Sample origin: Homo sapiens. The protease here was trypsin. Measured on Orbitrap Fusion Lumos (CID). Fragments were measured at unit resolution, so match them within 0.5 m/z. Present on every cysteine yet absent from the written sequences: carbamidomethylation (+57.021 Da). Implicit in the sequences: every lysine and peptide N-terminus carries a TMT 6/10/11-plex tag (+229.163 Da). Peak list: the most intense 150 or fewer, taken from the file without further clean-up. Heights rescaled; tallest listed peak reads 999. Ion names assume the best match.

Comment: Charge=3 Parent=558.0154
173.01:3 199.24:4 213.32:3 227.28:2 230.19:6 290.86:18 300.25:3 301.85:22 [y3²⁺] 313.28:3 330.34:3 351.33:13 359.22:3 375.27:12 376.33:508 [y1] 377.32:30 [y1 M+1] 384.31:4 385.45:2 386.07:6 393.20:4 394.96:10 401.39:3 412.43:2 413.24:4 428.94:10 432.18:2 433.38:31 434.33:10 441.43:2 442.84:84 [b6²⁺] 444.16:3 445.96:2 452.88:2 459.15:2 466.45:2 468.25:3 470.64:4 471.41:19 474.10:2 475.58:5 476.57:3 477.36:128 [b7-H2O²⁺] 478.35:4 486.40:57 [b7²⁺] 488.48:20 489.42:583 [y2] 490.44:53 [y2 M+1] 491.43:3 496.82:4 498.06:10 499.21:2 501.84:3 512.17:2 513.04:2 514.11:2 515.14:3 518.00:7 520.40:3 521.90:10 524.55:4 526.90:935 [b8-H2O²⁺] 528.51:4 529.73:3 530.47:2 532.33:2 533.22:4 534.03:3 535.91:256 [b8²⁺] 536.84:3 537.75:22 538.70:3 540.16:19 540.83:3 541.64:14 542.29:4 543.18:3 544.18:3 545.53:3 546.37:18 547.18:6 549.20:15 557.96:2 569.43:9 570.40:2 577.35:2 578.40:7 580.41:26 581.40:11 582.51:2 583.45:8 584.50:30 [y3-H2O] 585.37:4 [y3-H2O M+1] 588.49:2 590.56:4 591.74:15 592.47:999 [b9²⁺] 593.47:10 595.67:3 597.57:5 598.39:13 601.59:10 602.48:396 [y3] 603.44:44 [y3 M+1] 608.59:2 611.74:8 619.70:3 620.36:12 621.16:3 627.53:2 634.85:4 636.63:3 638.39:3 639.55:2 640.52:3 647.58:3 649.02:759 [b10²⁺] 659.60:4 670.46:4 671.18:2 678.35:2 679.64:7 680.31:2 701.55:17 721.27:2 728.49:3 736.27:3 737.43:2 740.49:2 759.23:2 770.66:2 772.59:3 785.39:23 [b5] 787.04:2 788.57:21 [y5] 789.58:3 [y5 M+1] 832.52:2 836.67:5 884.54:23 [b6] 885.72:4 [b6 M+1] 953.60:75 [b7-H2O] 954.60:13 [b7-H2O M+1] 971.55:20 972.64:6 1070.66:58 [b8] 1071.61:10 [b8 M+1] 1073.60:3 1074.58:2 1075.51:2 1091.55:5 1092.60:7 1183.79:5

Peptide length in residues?
Its length is 11 residues.

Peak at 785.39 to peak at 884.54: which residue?
Gap 99.15: valine (V), residue mass 99.07.

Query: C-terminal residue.
It is lysine (K).

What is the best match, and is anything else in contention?
EPITDVSVIIK [almost certain]

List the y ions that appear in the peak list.
y1, y2, y3 and y5.

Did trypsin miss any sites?
No missed cleavages.

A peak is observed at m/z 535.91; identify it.
m/z 535.91 is labelled b8²⁺, which refers to the first 8 residues (EPITDVSV), charge 2+.